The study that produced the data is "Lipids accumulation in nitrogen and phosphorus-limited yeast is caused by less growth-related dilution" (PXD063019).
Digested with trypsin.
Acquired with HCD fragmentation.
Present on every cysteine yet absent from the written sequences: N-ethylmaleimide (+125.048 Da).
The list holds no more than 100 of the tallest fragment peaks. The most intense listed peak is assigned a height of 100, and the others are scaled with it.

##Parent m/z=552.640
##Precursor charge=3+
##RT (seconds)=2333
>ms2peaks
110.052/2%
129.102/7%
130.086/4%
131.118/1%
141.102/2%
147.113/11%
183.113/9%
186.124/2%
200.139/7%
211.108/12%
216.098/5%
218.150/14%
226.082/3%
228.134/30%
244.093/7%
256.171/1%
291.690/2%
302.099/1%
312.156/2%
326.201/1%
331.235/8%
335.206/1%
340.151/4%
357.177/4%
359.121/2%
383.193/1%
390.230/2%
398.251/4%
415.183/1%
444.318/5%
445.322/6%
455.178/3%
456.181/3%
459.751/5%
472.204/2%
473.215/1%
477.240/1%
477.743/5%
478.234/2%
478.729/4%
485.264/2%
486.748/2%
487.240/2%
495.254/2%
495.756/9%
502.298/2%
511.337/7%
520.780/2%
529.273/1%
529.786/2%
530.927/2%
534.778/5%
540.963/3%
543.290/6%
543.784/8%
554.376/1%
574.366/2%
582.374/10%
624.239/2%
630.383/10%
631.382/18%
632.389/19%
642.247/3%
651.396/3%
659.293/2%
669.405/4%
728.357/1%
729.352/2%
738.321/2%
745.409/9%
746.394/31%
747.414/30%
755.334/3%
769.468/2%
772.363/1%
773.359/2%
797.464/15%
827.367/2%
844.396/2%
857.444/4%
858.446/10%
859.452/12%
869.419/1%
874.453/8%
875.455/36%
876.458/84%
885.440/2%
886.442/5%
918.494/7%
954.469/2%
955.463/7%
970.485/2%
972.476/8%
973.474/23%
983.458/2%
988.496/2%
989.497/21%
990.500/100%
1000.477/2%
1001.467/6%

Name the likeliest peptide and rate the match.
RQLLASQIDEQQVK
Probability correct: 99%

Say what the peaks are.
129.102 is y(1)-H2O | 130.086 is y(1)-NH3 | 147.113 is y(1) | 256.171 is b(4)(2+) | 291.690 is b(5)(2+) | 326.201 is b(6)-H2O(2+) | 335.206 is b(6)(2+) | 390.230 is b(7)-H2O(2+) | 398.251 is b(3) | 502.298 is y(4) | 511.337 is b(4) | 554.376 is a(5) | 582.374 is b(5) | 651.396 is b(6)-H2O | 669.405 is b(6) | 728.357 is y(6)-H2O | 746.394 is b(13)-H2O(2+) | 769.468 is a(7) | 797.464 is b(7) | 859.452 is y(7) | 970.485 is y(8)-NH3
Likely also present: INEDGELLAK (2+), giving 218.150 is y(2) | 228.134 is b(2) | 331.235 is y(3) | 357.177 is b(3) | 444.318 is y(4) | 472.204 is b(4) | 630.383 is y(6) | 745.409 is y(7) | 874.453 is y(8) | 988.496 is y(9)